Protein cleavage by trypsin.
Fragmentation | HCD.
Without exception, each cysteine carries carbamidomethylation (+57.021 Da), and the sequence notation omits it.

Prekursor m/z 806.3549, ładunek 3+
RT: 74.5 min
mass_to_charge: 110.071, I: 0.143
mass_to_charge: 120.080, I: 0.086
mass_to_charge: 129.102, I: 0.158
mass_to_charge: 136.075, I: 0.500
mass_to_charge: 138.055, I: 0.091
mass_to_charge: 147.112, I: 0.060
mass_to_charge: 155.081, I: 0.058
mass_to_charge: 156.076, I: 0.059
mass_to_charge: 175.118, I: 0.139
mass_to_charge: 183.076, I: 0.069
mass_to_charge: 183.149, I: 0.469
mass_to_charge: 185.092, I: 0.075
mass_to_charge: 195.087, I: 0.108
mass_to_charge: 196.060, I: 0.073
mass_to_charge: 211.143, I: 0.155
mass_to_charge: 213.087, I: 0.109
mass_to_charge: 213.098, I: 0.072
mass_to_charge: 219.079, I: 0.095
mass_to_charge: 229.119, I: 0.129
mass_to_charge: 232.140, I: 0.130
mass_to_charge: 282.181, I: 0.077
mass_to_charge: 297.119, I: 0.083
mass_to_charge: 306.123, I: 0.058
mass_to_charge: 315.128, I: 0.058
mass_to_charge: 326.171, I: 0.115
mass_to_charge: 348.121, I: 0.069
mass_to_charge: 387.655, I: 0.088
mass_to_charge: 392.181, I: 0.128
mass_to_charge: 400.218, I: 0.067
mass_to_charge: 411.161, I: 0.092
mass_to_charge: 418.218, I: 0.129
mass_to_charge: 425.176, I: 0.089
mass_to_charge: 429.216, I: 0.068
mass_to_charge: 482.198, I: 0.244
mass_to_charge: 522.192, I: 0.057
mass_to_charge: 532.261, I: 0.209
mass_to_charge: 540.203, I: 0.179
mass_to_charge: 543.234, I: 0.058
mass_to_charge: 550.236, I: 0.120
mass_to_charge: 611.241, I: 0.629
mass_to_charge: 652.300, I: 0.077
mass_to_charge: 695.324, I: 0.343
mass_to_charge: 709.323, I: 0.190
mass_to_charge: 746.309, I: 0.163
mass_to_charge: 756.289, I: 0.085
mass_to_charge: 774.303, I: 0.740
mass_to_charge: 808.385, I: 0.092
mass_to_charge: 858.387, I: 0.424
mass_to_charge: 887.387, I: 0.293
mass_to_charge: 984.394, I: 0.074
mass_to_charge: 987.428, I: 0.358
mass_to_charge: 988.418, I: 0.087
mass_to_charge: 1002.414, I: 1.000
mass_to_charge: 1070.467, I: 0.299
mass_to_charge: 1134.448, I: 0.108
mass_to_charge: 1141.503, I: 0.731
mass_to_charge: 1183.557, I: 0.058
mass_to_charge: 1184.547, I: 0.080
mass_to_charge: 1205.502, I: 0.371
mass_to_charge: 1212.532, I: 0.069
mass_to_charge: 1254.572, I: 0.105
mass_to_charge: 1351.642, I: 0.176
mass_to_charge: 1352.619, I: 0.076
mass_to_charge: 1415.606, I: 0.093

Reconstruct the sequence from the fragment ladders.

For the precursor at m/z 806.3549 in charge state 3+, the neutral mass is 2416.043 Da.

y series, read from the C-terminus, starting from water plus a proton (19.018):
y1 175.118: +156.100 = R
y2 232.140: +57.022 = G
y3 418.218: +186.078 = W
y4 532.261: +114.043 = N
y5 695.324: +163.063 = Y
y6 858.387: +163.063 = Y
y7 987.428: +129.041 = E
y9 1205.502: +218.074 = a gap that fits A + M(+15.99), or M + S (order open)
From the end of the y ladder to the whole peptide (MH+): 1211.55 = an open gap

b ladder as read from the N-terminus, with a proton (1.007) as the base:
b2 195.087: +194.080 = a gap that fits G + H (order open)
b4 411.161: +216.074 = a gap that fits D + T, or E + S (order open)
b5 540.203: +129.042 = E
b6 611.241: +71.038 = A
b7 774.303: +163.062 = Y
b8 887.387: +113.084 = L/I
b9 1002.414: +115.027 = D

Given the precursor mass, the b ion at 1002.414 and the y ion at 1205.502 break bonds that are 210.14 apart: a gap that fits L/I + P (order open)

Putting the steps together: [194.080 Da][216.074 Da]EAYLD[210.14 Da][218.074 Da]EYYNWGR. This is not a full sequence. L stands for leucine or isoleucine, which have the same mass.

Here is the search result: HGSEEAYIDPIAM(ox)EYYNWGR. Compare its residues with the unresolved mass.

The gap of 194.080 is HG, calculated 194.080.
The gap of 216.074 is SE, calculated 216.075.
The gap of 210.14 is PI, calculated 210.137.
The gap of 218.074 is AM(ox), calculated 218.073.
The whole peptide comes to 2416.043 Da, against 2416.043 measured.

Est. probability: 0.99
Marked peaks:
mz,ion
110.071,imm. H
136.075,imm. Y
175.118,y1
183.149,internal PI-CO
185.092,internal DP-CO
195.087,b2
211.143,internal PI
213.087,internal DP
219.079,internal AM(ox)
229.119,internal ID
232.140,y2
282.181,internal PIA
297.119,b6-H2O^2+
306.123,b6^2+
326.171,internal IDP
348.121,internal AM(ox)E
387.655,b7^2+
392.181,internal YID
411.161,b4
418.218,y3
429.216,internal PIAM(ox)
522.192,b5-H2O
532.261,y4
540.203,b5
550.236,b10^2+
611.241,b6
695.324,y5
746.309,a7
756.289,b7-H2O
774.303,b7
858.387,y6
887.387,b8
984.394,b9-H2O
987.428,y7
1002.414,b9
1070.467,y8-CH4SO
1141.503,y9-CH4SO
1205.502,y9
1351.642,y11-CH4SO